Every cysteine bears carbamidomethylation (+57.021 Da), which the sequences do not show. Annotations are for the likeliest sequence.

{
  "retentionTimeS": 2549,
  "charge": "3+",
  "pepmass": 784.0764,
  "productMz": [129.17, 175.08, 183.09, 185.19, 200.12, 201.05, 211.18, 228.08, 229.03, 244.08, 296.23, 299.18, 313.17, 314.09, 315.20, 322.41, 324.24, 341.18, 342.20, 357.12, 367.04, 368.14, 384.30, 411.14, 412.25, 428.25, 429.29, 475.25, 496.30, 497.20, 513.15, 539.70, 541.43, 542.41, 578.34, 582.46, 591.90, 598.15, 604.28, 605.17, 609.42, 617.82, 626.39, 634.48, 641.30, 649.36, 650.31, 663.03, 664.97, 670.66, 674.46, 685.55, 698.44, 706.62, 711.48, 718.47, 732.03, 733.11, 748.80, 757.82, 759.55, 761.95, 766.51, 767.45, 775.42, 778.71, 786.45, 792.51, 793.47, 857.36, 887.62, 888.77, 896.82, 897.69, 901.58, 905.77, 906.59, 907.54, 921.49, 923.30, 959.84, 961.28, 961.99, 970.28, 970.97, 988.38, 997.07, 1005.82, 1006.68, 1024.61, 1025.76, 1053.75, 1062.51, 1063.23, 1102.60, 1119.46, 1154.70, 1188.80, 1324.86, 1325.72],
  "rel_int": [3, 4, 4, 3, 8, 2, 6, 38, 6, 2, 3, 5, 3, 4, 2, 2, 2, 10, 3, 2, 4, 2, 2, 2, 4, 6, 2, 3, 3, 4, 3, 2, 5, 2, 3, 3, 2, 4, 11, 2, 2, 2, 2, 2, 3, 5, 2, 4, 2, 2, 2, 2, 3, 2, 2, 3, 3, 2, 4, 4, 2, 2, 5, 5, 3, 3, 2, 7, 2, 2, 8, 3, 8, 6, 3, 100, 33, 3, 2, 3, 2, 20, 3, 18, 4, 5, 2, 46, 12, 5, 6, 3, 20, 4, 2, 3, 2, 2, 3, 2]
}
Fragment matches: 175.08 y1 +R, 475.25 y4 +ATK, 604.28 y5 +E, 887.62 y8 +GLI, 1324.86 y11 +HYH, 663.03 y11(2+), 698.44 y12(2+) +A, 792.51 y14(2+) +ST, 905.77 y16(2+) +PE, 970.28 y17(2+) +E, 1005.82 y18(2+) +A, 1062.51 y19(2+) +I, 228.08 b2 +LN, 341.18 b3 +I, 412.25 b4 +A, 541.43 b5 +E, 767.45 b7 +PE, 582.46 b11(2+), 961.28 y17-H2O(2+), 324.24 b3-NH3, 200.12 a2, 542.41 b5 13C, 605.17 y5 13C, 888.77 y8 13C, 1325.72 y11 13C
Call: LNIAEPESTAHYHGLIEATKR [firm]
Elemental formula: C103H164N30O33; Precursor error: -0.1 ppm; Intensity explained: 55%; Cleavages seen: 12 of 20; Order not shown by the fragments: L1-N2, P6-E7, S8-T9, Y12-H13, G14-I16, A18-K20

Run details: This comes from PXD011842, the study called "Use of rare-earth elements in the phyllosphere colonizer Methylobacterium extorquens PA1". The sample derives from Methylorubrum extorquens PA1. Experimental condition: strain: PA1; material: bacterial cells. Protein cleavage by trypsin. The instrument was Orbitrap Fusion, and the fragmentation method was HCD. The fragment scans are low resolution (about ±0.5 m/z).